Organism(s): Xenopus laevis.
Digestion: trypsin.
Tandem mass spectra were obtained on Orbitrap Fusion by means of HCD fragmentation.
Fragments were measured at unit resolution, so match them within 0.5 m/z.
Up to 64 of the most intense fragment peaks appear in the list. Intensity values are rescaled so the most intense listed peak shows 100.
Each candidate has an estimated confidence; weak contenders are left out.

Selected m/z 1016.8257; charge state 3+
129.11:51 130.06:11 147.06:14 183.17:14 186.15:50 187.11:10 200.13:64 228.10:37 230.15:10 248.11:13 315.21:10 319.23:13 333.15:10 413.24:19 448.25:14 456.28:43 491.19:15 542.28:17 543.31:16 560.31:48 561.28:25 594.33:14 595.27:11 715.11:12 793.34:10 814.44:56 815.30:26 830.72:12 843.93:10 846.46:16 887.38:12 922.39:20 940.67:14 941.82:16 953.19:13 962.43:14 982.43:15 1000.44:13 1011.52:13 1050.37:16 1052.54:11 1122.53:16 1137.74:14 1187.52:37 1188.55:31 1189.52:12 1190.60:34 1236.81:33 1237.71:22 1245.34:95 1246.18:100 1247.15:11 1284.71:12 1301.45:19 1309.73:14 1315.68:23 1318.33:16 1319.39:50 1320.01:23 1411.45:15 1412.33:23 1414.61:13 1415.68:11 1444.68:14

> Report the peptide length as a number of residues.
Residue count: 26.

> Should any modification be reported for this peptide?
No modification to report.

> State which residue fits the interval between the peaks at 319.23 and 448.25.
Between the peaks lies a gap of 129.02, matching glutamate (E), for which the residue mass is 129.04.

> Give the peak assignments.
y1+ 147.06
y2+ 248.11
y3+ 319.23
y4+ 448.25
y5+ 561.28
y7+ 793.34
y8+ 922.39
y9+ 1050.37
y10+ 1187.52
y10++ 594.33
y12+ 1414.61
y21++ 1245.34
y24++ 1411.45
b2+ 228.10
b4+ 413.24
b5+ 560.31
b8+ 887.38
b17++ 1000.44
b22++ 1301.45
y1-H2O+ 129.11
y2-H2O+ 230.15
y22-H2O++ 1309.73
b5-H2O+ 542.28
a2+ 200.13
y10+ iso1 1188.55
y12+ iso1 1415.68

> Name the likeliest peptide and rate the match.
NIGKFPTETQEEFLNIHQECEIEATK, very strong

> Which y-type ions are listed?
y1, y2, y3, y4, y5, y7, y8, y9, y10, y12, y21 and y24.

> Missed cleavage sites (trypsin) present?
1, after K4.

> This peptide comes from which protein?
GB1/RHD3-type G domain-containing protein (XELAEV_18036221mg, A0A974CJ69), residues 346 to 371; number of other genes with the same peptide: 3.